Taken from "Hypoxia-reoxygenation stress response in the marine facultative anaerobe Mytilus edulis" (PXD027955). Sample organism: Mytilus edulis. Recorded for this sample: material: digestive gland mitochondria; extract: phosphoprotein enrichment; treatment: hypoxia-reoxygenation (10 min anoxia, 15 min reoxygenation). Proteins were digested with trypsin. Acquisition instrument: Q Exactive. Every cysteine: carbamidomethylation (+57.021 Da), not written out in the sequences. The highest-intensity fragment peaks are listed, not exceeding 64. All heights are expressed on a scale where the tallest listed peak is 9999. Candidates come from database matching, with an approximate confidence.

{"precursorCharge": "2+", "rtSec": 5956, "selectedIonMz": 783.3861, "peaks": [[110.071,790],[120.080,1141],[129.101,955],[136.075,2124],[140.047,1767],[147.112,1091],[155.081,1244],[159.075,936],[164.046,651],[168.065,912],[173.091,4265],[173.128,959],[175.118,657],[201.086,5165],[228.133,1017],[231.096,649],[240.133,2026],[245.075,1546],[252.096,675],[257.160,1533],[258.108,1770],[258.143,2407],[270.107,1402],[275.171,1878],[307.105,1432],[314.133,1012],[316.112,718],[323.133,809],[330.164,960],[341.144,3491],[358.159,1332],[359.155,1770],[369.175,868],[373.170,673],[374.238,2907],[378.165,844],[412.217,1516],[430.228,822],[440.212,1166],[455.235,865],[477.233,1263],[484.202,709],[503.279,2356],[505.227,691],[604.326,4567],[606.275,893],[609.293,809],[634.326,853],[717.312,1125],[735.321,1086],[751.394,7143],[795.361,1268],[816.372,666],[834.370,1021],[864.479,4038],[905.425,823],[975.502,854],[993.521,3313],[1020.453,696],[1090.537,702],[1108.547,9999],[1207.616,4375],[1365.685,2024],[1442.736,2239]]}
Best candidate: AEGTVDEIFTEVQK
How sure: near certain
Molecular formula: C68H108N16O26
Precursor mass error: -2.8 ppm
Cleavages seen: 12 of 13
Source protein: adenylate kinase (MEDL_5141, A0A8S3Q6C8)
Protein positions: 432-445
Species: Mytilus edulis
Precursor neutral mass: 1564.758 Da
Fragment matches: 147.11 [y1], 275.17 [y2], 374.24 [y3], 503.28 [y4], 604.33 [y5], 751.39 [y6], 864.48 [y7], 993.52 [y8], 1108.55 [y9], 1207.62 [y10], 1365.69 [y12], 201.09 [b2], 258.11 [b3], 359.16 [b4], 129.10 [y1-H2O], 257.16 [y2-H2O], 258.14 [y2-NH3], 975.50 [y8-H2O], 1090.54 [y9-H2O], 341.14 [b4-H2O], 440.21 [b5-H2O], 173.09 [a2], 159.08 [int GT], 228.13 [int VQ], 231.10 [int TE], 245.08 [int DE], 330.16 [int TEV], 358.16 [int DEI], 373.17 [int GTVD], 378.17 [int FTE], 477.23 [int FTEV], 505.23 [int DEIF], 120.08 [immonium F]